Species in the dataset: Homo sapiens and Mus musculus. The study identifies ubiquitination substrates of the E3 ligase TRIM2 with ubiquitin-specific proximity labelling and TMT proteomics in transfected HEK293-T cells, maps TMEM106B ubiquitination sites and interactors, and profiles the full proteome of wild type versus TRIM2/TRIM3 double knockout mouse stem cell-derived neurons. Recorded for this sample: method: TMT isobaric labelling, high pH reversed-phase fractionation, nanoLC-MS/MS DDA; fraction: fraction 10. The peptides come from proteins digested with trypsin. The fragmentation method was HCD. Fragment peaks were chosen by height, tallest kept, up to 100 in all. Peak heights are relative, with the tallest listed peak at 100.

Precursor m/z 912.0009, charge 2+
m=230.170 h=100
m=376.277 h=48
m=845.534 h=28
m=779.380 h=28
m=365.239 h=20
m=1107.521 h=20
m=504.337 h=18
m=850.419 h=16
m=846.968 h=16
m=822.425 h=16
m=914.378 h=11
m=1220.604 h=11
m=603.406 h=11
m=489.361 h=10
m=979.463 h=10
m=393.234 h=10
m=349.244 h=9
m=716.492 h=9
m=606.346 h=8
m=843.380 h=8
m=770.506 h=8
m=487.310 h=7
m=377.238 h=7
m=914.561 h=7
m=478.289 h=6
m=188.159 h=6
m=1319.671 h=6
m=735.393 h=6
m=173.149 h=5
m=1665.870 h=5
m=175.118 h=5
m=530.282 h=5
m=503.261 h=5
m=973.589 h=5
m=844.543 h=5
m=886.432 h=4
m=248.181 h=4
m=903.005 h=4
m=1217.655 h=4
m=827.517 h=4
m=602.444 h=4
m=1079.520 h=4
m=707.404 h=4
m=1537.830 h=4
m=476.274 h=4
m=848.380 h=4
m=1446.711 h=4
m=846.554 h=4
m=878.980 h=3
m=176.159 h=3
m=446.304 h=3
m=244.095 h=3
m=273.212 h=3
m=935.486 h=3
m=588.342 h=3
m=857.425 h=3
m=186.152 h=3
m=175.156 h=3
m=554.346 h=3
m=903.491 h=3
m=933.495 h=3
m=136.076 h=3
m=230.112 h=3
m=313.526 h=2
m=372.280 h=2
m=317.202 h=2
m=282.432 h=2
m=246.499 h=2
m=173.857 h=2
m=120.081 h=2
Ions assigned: 376.277 [y1], 504.337 [y2], 603.406 [y3], 716.492 [y4], 844.543 [y5], 973.589 [y6], 1217.655 [y8], 377.238 [b1], 478.289 [b2], 606.346 [b3], 735.393 [b4], 850.419 [b5], 979.463 [b6], 1107.521 [b7], 1220.604 [b8], 1319.671 [b9], 487.310 [y2-NH3], 827.517 [y5-NH3], 588.342 [b3-H2O], 349.244 [a1], 822.425 [a5], 1079.520 [a7], 903.005 [parent-H2O 2+], 903.491 [parent-NH3 2+], 120.081 [Imm-F], 230.170 [whole tag]
First choice: [TMT6plex]-FTQEDEQLVQK[TMT6plex]
Confidence: firm
Calculated monoisotopic mass: 1821.9878 Da | Mass error: -0.3 ppm | Matched intensity: 56% | Bonds covered: 10 of 10 | Observed mass: 1821.987 Da | Order not fixed by the main ion series: none